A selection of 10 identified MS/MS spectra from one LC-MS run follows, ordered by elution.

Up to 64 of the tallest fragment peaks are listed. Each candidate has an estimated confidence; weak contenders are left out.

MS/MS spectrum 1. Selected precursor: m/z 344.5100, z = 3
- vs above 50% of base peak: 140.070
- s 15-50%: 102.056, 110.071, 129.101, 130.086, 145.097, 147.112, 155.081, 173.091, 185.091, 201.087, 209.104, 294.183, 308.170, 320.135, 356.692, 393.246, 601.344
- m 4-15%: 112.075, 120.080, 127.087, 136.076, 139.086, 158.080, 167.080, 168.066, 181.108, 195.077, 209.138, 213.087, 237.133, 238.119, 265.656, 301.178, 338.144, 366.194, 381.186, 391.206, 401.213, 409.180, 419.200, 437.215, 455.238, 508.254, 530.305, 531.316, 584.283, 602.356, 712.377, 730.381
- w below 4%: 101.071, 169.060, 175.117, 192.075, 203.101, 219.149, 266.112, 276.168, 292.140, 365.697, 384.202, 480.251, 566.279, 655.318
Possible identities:
* ETAEAHVFK (99%)
Calculated mass: 1030.5084 Da; Precursor error: -0.2 ppm; Intensity explained: 47%; Order not fixed by the main ion series: E1-T2
Labelled peaks: {"y1-18": 129.10, "y1": 147.11, "y5": 601.34, "y1-17": 130.09, "internal AHV": 308.17, "H immonium": 110.07, "a1": 102.06, "y2": 294.18, "y3": 393.25, "y6-18^2": 356.69, "b6^2": 320.14, "y4": 530.31, "F immonium": 120.08, "y6": 730.38, "internal EAH": 338.14, "b2-18": 213.09, "y7^2": 401.21, "internal EAHV": 437.22, "internal AEAH": 409.18, "y5^2": 301.18, "internal AHVF": 455.24, "y4^2": 265.66, "y6-18": 712.38, "internal HVF": 384.20, "y6^2": 365.70, "a2": 203.10, "y2-18": 276.17}

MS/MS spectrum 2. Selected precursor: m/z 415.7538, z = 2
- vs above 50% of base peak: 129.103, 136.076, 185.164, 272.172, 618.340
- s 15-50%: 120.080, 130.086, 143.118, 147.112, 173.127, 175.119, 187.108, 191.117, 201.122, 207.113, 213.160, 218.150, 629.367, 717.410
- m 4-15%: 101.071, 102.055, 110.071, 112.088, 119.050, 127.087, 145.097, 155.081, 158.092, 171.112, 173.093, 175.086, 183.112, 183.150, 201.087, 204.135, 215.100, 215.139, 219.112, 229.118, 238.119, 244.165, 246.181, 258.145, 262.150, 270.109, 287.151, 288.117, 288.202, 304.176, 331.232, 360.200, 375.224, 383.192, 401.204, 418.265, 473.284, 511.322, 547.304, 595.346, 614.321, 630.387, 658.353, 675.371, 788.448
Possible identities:
* LVAESLAK (99%)
Calculated mass: 829.4909 Da; Precursor error: +2.6 ppm; Intensity explained: 42%; Order not fixed by the main ion series: none
Labelled peaks: {"y1-18": 129.10, "a2": 185.16, "y6": 618.34, "y1": 147.11, "y1-17": 130.09, "y2-17": 201.12, "b2": 213.16, "y7": 717.41, "y2": 218.15, "y4": 418.27, "internal AES": 288.12, "b6-18": 595.35, "E immonium": 102.06, "internal AESL": 401.20, "y5": 547.30, "internal AES-18": 270.11, "y3": 331.23}

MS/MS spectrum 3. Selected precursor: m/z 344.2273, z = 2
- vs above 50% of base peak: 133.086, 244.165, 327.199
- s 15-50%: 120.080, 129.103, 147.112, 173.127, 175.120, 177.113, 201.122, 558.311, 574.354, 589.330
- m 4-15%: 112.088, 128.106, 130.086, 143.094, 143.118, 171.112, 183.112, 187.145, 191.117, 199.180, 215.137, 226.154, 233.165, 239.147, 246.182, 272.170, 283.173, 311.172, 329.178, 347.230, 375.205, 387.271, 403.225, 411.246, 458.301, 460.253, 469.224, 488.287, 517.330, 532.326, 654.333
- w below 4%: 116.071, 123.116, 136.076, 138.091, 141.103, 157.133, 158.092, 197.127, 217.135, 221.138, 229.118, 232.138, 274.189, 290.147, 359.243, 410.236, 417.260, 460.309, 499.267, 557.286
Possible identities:
* LGGITVK (90%)
Calculated mass: 686.4327 Da; Precursor error: +10.7 ppm; Intensity explained: 16%; Order not fixed by the main ion series: none
Labelled peaks: {"y6": 574.35, "y1": 147.11, "y1-18": 129.10, "y1-17": 130.09, "y2": 246.18, "b2": 171.11, "y5": 517.33, "a2": 143.12, "y3": 347.23, "y4": 460.31}

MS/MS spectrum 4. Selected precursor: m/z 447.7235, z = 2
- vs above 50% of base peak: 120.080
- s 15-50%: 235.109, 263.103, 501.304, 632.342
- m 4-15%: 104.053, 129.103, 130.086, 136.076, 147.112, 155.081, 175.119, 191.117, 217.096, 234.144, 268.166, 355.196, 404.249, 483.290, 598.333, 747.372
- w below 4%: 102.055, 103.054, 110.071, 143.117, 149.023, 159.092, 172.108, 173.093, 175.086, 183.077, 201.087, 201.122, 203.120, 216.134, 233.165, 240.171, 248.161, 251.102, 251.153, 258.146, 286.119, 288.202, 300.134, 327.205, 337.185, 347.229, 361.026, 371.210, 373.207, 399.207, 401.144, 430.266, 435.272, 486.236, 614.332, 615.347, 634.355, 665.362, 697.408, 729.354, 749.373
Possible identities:
* FDMPGLSK (99%)
Calculated mass: 893.4317 Da; Precursor error: +0.8 ppm; Intensity explained: 78%; Order not fixed by the main ion series: none
Labelled peaks: {"F immonium": 120.08, "y5": 501.30, "b2": 263.10, "a2": 235.11, "y6": 632.34, "y7": 747.37, "M immonium": 104.05, "y2": 234.14, "y1-18": 129.10, "internal PG": 155.08, "internal PGL": 268.17, "y4": 404.25, "y1": 147.11, "internal PGLS": 355.20, "y5-18": 483.29, "y1-17": 130.09, "y3": 347.23, "y6-18": 614.33, "y2-18": 216.13, "internal MPGL": 399.21, "internal MPG": 286.12, "y5^2": 251.15, "y7-18": 729.35, "internal LS": 201.12, "internal GLS": 258.15}

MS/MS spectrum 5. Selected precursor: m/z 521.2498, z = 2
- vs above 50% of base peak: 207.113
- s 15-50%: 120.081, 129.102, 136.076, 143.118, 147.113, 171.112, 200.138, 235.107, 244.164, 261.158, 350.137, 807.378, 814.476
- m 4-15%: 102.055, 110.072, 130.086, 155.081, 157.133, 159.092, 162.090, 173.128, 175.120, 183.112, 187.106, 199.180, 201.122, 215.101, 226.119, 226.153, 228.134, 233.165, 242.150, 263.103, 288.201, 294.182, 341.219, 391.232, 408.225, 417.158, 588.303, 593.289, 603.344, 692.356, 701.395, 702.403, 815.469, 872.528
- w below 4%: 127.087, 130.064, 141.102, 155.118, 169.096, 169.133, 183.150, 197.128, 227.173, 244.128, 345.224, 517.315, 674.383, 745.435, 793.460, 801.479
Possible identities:
* SFDVSDFPK (99%)
Calculated mass: 1040.4815 Da; Precursor error: +3.4 ppm; Intensity explained: 52%; Order not fixed by the main ion series: S1-F2, S5-D6
Labelled peaks: {"a2": 207.11, "F immonium": 120.08, "y1-18": 129.10, "y2": 244.16, "y7": 807.38, "y1": 147.11, "b2": 235.11, "b3": 350.14, "y5": 593.29, "y6": 692.36, "y3": 391.23, "y1-17": 130.09, "internal VS": 187.11, "y2-18": 226.15, "internal DV": 215.10, "internal DVSD": 417.16, "internal FD": 263.10, "internal VS-18": 169.10}

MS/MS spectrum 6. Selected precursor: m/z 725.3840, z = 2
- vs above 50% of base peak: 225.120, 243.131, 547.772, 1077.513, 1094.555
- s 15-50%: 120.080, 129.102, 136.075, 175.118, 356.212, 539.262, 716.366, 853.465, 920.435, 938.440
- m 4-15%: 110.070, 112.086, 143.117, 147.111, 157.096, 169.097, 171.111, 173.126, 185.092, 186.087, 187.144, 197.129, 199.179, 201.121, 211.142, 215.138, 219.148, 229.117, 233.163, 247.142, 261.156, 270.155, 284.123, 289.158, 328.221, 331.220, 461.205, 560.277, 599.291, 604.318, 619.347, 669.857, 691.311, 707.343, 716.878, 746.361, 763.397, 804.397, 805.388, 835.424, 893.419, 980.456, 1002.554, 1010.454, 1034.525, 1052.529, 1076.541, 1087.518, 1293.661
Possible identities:
* (ac)-SLIPSFFGNNRR (90%)
Calculated mass: 1448.7524 Da; Precursor error: +0.7 ppm; Intensity explained: 62%; Order not fixed by the main ion series: S1-L2, P4-F6, F7-N10
Labelled peaks: {"b2-18": 225.12, "y9^2": 547.77, "y9-17": 1077.51, "y9": 1094.56, "b2": 243.13, "F immonium": 120.08, "y1": 175.12, "y9-17^2": 539.26, "b3": 356.21, "p-18^2": 716.37, "a3": 328.22, "p-17^2": 716.88, "y10^2": 604.32, "y8-17": 980.46, "internal PS": 185.09, "a2": 215.14, "y6-17": 746.36, "R-17 immonium": 112.09, "y9-18": 1076.54, "internal PS-28": 157.10, "y5-17": 599.29, "y2": 331.22, "internal IP": 211.14, "y6": 763.40}

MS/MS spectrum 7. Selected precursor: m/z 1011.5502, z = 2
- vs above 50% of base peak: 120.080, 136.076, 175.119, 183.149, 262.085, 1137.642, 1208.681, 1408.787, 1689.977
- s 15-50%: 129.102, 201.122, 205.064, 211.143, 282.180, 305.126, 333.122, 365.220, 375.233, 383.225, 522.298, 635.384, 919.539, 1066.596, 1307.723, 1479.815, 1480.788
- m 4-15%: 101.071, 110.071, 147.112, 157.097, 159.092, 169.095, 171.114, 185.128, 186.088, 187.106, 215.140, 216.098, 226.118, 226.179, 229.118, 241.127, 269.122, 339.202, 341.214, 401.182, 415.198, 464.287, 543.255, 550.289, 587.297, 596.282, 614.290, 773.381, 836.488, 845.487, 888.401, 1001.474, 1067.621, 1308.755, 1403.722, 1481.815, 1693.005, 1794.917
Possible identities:
* GM(ox)GAPLATVAAFNAVLFTVR (99%)
Calculated mass: 2021.0768 Da; Precursor error: +4.5 ppm; Intensity explained: 73%; Order not fixed by the main ion series: G1-M2, P5-L6, N13-V15, T18-V19
Labelled peaks: {"y11": 1208.68, "F immonium": 120.08, "b3": 262.09, "y16": 1689.98, "y13": 1408.79, "y10": 1137.64, "y1": 175.12, "internal PL-28": 183.15, "a4": 305.13, "b4": 333.12, "y9": 1066.60, "y14": 1479.82, "internal PL": 211.14, "internal PLAT": 383.23, "y12": 1307.72, "internal APL": 282.18, "y4": 522.30, "internal TV": 201.12, "y8": 919.54, "y5": 635.38, "b2": 205.06, "y3": 375.23, "b6": 543.26, "b7": 614.29, "b4-64": 269.12, "internal GAPL": 339.20, "internal GAP": 226.12, "internal LA": 185.13, "b7-18": 596.28, "internal AP": 169.10, "y16-18^2": 836.49, "internal VA": 171.11, "internal NA": 186.09, "y16^2": 845.49}

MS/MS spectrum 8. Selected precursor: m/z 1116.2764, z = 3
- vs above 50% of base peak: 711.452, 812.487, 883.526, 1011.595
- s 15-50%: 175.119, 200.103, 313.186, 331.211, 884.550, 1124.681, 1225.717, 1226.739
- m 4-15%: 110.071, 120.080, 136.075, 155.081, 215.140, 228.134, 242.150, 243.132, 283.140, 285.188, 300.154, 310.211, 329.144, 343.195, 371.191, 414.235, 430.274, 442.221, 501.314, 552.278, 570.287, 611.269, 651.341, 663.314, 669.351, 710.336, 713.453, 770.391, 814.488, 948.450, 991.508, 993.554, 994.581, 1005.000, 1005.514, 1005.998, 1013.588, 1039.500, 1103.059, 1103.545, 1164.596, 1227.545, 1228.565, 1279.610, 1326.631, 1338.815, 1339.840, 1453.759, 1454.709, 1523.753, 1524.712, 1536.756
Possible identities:
* GAALEGAVTSGIHDPFGSLDLLTIQATPLAVGVR (99%)
Calculated mass: 3345.7933 Da; Precursor error: +4.2 ppm; Intensity explained: 75%; Order not fixed by the main ion series: G1-A3, G6-A7, S10-H13, P15-F16, G17-D20, P28-L29, G32-V33
Labelled peaks: {"y10": 1011.60, "y7": 711.45, "y9": 883.53, "y8": 812.49, "y12": 1225.72, "y11": 1124.68, "b3": 200.10, "y3": 331.21, "y1": 175.12, "b4": 313.19, "y10-17": 994.58, "b7": 570.29, "b8": 669.35, "F immonium": 120.08, "y13": 1338.82, "a5": 414.24, "b5": 442.22, "y4": 430.27, "b20^2": 948.45, "internal LT": 215.14, "internal IQ": 242.15, "internal TIQ": 343.20, "b23-18^2": 1103.06, "H immonium": 110.07, "b9": 770.39, "internal LEG": 300.15, "b7-18": 552.28, "b21^2": 1005.00, "b14": 1279.61, "b13": 1164.60, "internal ALEG": 371.19, "internal GAV": 228.13, "b8-18": 651.34, "internal LE": 243.13, "b16": 1523.75, "y5": 501.31}

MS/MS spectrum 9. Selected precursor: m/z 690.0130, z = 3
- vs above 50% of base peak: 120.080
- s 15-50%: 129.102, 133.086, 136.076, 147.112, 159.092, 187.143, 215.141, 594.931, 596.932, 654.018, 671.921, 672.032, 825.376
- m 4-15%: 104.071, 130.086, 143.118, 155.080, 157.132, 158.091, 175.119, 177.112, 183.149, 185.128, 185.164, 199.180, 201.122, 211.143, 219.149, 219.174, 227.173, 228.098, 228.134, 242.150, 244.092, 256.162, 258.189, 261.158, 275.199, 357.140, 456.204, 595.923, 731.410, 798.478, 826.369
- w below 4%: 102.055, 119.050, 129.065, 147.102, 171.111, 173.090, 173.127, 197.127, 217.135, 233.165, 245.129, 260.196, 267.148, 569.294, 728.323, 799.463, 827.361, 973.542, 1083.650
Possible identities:
* (ac)-ANEVILLDFWPSMFGMR (90%)
Calculated mass: 2066.9958 Da; Precursor error: +10.3 ppm; Intensity explained: 27%; Order not fixed by the main ion series: A1-N2, L6-W10, S12-M16
Labelled peaks: {"F immonium": 120.08, "W immonium": 159.09, "y7": 825.38, "y1": 175.12, "b3": 357.14, "b4": 456.20, "y1-17": 158.09, "b2": 228.10, "y6": 728.32, "b5": 569.29, "E immonium": 102.06}

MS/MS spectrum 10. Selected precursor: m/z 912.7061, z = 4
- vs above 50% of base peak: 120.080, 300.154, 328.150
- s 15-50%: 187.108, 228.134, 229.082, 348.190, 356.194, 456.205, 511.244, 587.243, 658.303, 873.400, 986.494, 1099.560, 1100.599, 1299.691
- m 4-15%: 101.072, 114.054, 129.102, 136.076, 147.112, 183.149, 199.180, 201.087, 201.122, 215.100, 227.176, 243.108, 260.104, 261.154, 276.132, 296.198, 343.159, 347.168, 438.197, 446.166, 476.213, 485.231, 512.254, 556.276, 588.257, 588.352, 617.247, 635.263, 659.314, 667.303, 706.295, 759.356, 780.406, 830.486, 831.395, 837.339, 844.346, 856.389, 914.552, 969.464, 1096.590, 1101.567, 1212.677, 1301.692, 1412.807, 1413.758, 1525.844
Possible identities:
* (ac)-ADVQMADAETFAFQAEINQLLSLIINTFYSNK (99%)
Calculated mass: 3646.7865 Da; Precursor error: +2.4 ppm; Intensity explained: 82%; Order not fixed by the main ion series: A6-A8, E9-Q19, T27-F28
Labelled peaks: {"b3": 328.15, "a3": 300.15, "F immonium": 120.08, "y8": 986.49, "b4": 456.21, "y7": 873.40, "b2": 229.08, "y9": 1099.56, "y3": 348.19, "y11": 1299.69, "b5": 587.24, "y4": 511.24, "internal DV-28": 187.11, "internal VQ": 228.13, "internal INQ": 356.19, "internal NQ": 243.11, "b1": 114.05, "y1-18": 129.10, "y6": 759.36, "y2": 261.15, "internal FQ": 276.13, "y10": 1212.68, "Y immonium": 136.08, "Q immonium": 101.07, "y1": 147.11, "internal DVQ": 343.16, "internal LL-28": 199.18, "internal QMAD": 446.17, "internal DV": 215.10, "a2": 201.09, "y8-17": 969.46, "internal QM": 260.10, "y13": 1525.84, "y19-17^2": 1096.59, "internal LL": 227.18, "y7-17": 856.39, "internal AFQ": 347.17, "b8": 844.35, "internal LS": 201.12, "b4-18": 438.20, "y8-17^2": 485.23, "internal FQAE": 476.21}

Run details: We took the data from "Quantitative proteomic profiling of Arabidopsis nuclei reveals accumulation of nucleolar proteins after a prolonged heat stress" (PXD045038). The origin of the sample is Arabidopsis thaliana. The sample: strain: Col-0; material: seedling nuclei; time: 15-day-old seedlings; medium: MS medium with 1% sucrose; extract: nuclear protein extract. Digestion of the proteins employed trypsin. Instrument | Q Exactive Plus.